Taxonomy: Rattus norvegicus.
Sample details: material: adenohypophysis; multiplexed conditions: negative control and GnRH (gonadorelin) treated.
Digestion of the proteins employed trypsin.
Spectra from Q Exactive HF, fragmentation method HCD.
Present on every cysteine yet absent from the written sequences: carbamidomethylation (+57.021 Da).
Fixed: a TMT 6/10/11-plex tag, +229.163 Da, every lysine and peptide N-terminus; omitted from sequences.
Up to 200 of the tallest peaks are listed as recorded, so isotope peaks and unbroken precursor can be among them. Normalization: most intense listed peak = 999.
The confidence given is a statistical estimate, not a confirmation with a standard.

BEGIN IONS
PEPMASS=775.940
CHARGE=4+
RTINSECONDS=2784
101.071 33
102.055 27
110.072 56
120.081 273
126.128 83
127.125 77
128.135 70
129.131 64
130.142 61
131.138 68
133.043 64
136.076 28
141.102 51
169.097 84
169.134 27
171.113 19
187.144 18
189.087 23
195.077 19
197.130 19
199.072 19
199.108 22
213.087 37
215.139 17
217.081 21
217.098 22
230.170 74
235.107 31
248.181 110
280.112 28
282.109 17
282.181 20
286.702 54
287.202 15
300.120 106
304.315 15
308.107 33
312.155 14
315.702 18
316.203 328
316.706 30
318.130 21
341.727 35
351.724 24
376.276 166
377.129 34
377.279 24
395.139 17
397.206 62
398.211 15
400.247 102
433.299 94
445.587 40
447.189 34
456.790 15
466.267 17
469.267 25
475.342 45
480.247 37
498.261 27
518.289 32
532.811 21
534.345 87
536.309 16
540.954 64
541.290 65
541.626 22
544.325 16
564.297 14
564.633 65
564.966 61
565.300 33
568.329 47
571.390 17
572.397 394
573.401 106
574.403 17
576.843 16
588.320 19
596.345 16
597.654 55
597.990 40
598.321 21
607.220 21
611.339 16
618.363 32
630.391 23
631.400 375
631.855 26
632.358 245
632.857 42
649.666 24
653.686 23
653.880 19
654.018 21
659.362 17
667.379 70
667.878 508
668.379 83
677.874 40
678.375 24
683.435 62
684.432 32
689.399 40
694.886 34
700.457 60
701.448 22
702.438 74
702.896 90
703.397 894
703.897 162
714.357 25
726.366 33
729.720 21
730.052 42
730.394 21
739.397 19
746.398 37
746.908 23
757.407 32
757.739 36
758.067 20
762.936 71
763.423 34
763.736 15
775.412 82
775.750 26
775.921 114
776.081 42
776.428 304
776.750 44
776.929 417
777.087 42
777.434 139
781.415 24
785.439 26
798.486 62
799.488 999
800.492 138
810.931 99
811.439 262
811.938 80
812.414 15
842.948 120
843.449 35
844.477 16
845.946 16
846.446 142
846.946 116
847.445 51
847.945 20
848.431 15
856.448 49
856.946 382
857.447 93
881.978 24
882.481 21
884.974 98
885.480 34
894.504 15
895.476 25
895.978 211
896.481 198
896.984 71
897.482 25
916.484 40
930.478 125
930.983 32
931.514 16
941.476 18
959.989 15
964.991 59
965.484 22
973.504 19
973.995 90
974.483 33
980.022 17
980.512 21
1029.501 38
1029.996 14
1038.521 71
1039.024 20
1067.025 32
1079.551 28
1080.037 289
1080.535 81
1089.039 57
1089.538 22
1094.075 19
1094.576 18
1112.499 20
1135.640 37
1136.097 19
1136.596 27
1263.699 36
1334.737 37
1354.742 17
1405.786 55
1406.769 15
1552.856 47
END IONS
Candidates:
  KDNDFIYHEAVPALDTLQPVK [very strong]
PTMs: only the fixed ones
Share of listed intensity explained: 27%
Cleavages seen: 13 of 20
Order taken from the database: K1-D4, F5-I6, P12-A13, L14-D15, T16-L17
Ion assignments: 101.071 immonium Q, 102.055 immonium E, 110.072 immonium H, 120.081 immonium F, 126.128 reporter ion, 127.125 reporter ion, 128.135 reporter ion, 129.131 reporter ion, 130.142 reporter ion, 131.138 reporter ion, 136.076 immonium Y, 230.170 cleaved tag, 282.181 int PAL, 286.702 y(3)++, 287.202 y(3)++ isotope, 376.276 y(1), 377.279 y(1) isotope, 397.206 int EAVP, 398.211 int EAVP isotope, 466.267 b(4)++, 475.342 y(2), 540.954 b(9)+++, 541.290 b(9)+++ isotope, 541.626 b(9)+++ 2nd isotope, 564.633 b(10)+++, 564.966 b(10)+++ isotope, 565.300 b(10)+++ 2nd isotope, 572.397 y(3), 573.401 y(3) isotope, 574.403 y(3) 2nd isotope, 596.345 b(6)++, 597.654 b(11)+++, 597.990 b(11)+++ isotope, 598.321 b(11)+++ 2nd isotope, 611.339 int PALDTL, 653.686 b(13)+++, 654.018 b(13)+++ isotope, 677.874 b(7)++, 678.375 b(7)++ isotope, 683.435 y(4)-NH3, 700.457 y(4), 729.720 b(15)+++, 730.052 b(15)+++ isotope, 746.398 b(8)++, 798.486 b(3)-H2O, 810.931 b(9)++, 846.446 b(10)++, 846.946 b(10)++ isotope, 847.445 b(10)++ 2nd isotope, 847.945 b(10)++ 3rd isotope, 895.978 b(11)++, 896.481 b(11)++ isotope, 896.984 b(11)++ 2nd isotope, 897.482 b(11)++ 3rd isotope, 980.022 b(13)++, 1094.075 b(15)++, 1094.576 b(15)++ isotope, 1136.097 b(16)-NH3++, 1136.596 b(16)-NH3++ isotope, 1354.742 b(7)